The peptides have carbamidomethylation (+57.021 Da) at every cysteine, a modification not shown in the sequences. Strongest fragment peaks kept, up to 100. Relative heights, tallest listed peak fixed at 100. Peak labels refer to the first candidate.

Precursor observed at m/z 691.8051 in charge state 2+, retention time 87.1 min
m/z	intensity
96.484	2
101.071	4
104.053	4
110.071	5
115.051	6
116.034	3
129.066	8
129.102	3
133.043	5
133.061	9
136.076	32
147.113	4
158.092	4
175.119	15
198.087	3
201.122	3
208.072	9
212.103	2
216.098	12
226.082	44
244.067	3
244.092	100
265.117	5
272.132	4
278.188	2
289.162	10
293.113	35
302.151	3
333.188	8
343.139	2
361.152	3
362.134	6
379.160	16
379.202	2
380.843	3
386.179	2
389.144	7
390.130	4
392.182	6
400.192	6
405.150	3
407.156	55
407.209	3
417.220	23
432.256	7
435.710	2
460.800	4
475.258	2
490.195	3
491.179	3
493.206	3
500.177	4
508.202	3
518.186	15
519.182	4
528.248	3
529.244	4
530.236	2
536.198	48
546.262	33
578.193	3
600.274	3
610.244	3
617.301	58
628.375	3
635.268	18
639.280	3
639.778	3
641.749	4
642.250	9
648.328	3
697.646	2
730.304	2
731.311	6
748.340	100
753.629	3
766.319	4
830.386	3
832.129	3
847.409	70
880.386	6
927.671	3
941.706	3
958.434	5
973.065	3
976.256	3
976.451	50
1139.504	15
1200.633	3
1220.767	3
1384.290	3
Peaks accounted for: 101.071: imm(Q), 104.053: imm(M), 116.034: b1, 136.076: imm(Y), 158.092: y1-NH3, 175.119: y1, 216.098: a2, 226.082: b2-H2O, 244.092: b2, 265.117: YE-CO internal, 272.132: y2-NH3, 289.162: y2, 293.113: YE internal, 302.151: VMA internal, 379.160: a3, 389.144: b3-H2O, 390.130: b3-NH3, 392.182: YEV internal, 400.192: y3-NH3, 407.156: b3, 417.220: y3, 508.202: a4, 518.186: b4-H2O, 528.248: y4-H2O, 536.198: b4, 546.262: y4, 600.274: y5-NH3, 617.301: y5, 635.268: b5, 731.311: y6-NH3, 748.340: y6, 830.386: y7-NH3, 847.409: y7, 958.434: y8-H2O, 976.451: y8, 1139.504: y9
Sequences that fit:
- [+27.9949]-SQYEVMAEQNR (prob. 90%)
Modifications: formylation on the N-terminus
Error: +1.7 ppm
Share of listed intensity explained: 80%
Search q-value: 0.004
Protein: Keratin, type I cytoskeletal 19 (KRT19, P08727)
Location: 254-264
Organism: Homo sapiens
Observed mass: 1381.596 Da
Residues the ladder does not order: none

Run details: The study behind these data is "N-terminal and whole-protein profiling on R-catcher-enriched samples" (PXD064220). The material is from Homo sapiens. R-catcher pull-down; lysis in guanidine with TCEP and chloroacetamide; tryptic digestion; high-pH RPLC fractionation concatenated to 12 fractions; nano-LC C18 50 cm, Q Exactive, data-dependent MS/MS. Recorded for this sample: material: cell line lysate, R-catcher-enriched proteins; treatment: R-catcher pull-down (N-terminal arginylation binder); extract: whole-protein tryptic digest, high-pH RPLC fractionated; fraction: high-pH fraction 09. The proteins had been digested by trypsin. The instrument was Q Exactive, and the fragmentation method was HCD.